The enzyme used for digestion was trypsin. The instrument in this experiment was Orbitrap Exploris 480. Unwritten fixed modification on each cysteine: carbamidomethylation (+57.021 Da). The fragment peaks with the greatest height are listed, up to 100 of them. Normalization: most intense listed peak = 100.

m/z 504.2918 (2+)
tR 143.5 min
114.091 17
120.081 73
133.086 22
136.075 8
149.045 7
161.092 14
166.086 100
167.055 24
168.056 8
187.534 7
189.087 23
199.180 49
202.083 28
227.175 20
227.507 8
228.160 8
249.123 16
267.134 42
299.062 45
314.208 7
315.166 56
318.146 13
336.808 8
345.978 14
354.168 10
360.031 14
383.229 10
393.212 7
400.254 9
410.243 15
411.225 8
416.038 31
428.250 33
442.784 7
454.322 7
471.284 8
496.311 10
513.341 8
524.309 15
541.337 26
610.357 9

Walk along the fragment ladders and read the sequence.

Converting the precursor at m/z 504.2918 (2+) to neutral mass gives 1006.569 Da.

y ions, from the C-terminus, starting at water plus a proton (19.018):
y1 166.086: +147.068 = F
y2 267.134: +101.048 = T
y3 354.168: +87.034 = S
Taking the last y ion from MH+ leaves 653.41 = a gap, left open

b ladder (N-terminus first), start = proton (1.007):
b2 227.175: +226.168 = perhaps L/I + L/I
b3 314.208: +87.033 = S
b4 428.250: +114.042 = N
b5 541.337: +113.087 = L/I

Joining the ladders at b 541.337 and y 354.168: 113.08 = L/I

Sequence with mass gaps: (226.168 Da)SNLLSTF. I and L are not distinguished.

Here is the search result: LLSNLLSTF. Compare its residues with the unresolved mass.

LL accounts for the 226.168 gap (calc. 226.168).
Whole peptide: calculated 1006.570 Da, measured 1006.569.

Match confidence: 99%
Marked peaks: Imm-F (120.081), int(ST-CO) (161.092), y(1) (166.086), int(ST) (189.087), a(2) (199.180), int(SN) (202.083), b(2) (227.175), y(2)-H2O (249.123), y(2) (267.134), b(3) (314.208), int(LSN) (315.166), y(3) (354.168), a(4) (400.254), b(4)-H2O (410.243), b(4)-NH3 (411.225), b(4) (428.250), a(5) (513.341), b(5)-NH3 (524.309), b(5) (541.337)